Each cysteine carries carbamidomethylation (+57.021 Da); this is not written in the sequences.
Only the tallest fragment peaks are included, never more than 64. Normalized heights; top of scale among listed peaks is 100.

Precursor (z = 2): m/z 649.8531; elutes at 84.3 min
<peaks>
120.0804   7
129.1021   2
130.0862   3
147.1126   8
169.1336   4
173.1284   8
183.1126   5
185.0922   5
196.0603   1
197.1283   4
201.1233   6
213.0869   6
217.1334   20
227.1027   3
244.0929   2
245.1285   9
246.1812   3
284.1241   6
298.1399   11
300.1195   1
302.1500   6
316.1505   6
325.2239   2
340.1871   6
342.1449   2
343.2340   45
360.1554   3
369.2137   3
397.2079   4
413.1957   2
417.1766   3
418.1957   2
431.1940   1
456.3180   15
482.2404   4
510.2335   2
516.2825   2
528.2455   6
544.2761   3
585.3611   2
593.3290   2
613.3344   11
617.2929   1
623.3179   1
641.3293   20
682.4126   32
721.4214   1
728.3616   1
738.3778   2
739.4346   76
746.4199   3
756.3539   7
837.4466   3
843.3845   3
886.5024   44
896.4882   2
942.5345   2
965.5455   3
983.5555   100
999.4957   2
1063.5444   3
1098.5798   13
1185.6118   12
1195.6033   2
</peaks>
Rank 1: LSDPFGPELPVK
Confidence: confident
Mods: none; Error: -0.1 ppm; Matched intensity: 89%; Bonds covered: 11 of 11; Protein: aconitate hydratase (g.37025, A0A1B6G2I2); Location: 297-308
Fragment matches:
120.0804 F immonium
129.1021 y1-H2O
130.0862 y1-NH3
147.1126 y1
169.1336 int PV-CO
173.1284 a2
183.1126 b2-H2O
185.0922 int DP-CO
197.1283 int PV
201.1233 b2
213.0869 int DP
217.1334 int PF-CO
227.1027 int PE
245.1285 int PF
246.1812 y2
284.1241 int GPE
298.1399 b3-H2O
300.1195 int SDP
302.1500 int PFG
316.1505 b3
325.2239 y3-H2O
340.1871 int PEL
343.2340 y3
360.1554 int DPF
397.2079 int GPEL
417.1766 int DPFG
431.1940 int FGPE
456.3180 y4
528.2455 int PFGPE
585.3611 y5
617.2929 b6
641.3293 int PFGPEL
682.4126 y6
721.4214 y7-H2O
739.4346 y7
843.3845 b8
886.5024 y8
965.5455 y9-H2O
983.5555 y9
1098.5798 y10
1185.6118 y11

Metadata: Conditions of this sample: organism: Cuerna striata; material: spermatostyles (pooled from several males); extract: SDS-PAGE gel slice, in-gel tryptic digest; fraction: gel slice 2. Digest: trypsin. Mass spectrometer used: Orbitrap Fusion Lumos.